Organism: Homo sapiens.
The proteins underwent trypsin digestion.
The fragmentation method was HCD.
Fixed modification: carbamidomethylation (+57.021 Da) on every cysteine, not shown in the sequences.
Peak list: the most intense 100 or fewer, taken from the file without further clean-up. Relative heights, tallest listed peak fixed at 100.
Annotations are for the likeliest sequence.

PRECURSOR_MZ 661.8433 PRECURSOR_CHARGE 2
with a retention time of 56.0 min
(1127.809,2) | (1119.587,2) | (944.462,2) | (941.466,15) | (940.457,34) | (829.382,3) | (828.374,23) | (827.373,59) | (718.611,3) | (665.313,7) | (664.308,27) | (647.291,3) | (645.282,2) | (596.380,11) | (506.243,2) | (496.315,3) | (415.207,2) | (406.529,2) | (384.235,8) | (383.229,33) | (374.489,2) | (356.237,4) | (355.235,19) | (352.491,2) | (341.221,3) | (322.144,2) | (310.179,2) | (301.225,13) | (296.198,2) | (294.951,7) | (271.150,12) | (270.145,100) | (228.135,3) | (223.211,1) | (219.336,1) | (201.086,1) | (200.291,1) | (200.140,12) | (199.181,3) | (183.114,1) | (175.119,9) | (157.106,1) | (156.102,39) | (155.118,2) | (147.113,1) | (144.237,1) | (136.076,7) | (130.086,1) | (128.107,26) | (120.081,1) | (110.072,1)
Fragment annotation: 128.107: a1, 136.076: imm. Y, 156.102: b1, 157.106: b1 isotope, 175.119: y1, 200.140: int NL-CO, 201.086: int AE, 228.135: int NL, 270.145: b2, 271.150: b2 isotope, 341.221: int NLI, 355.235: a3, 356.237: a3 isotope, 383.229: b3, 384.235: b3 isotope, 496.315: b4, 506.243: y4, 664.308: y6, 665.313: y6 isotope, 827.373: y7, 828.374: y7 isotope, 829.382: y7 2nd isotope, 940.457: y8, 941.466: y8 isotope
First choice: (ac)-INLIYGTMAER
Match probability: 0.99
Elemental formula: C58H95N15O18S
Intensity explained: 86%
Bond coverage: 7 of 10
Protein match: MOB kinase activator 3C (MOB3C, Q70IA8)
Observed mass: 1321.672 Da
Residues whose order the peaks leave open: G6-T7, M8-E10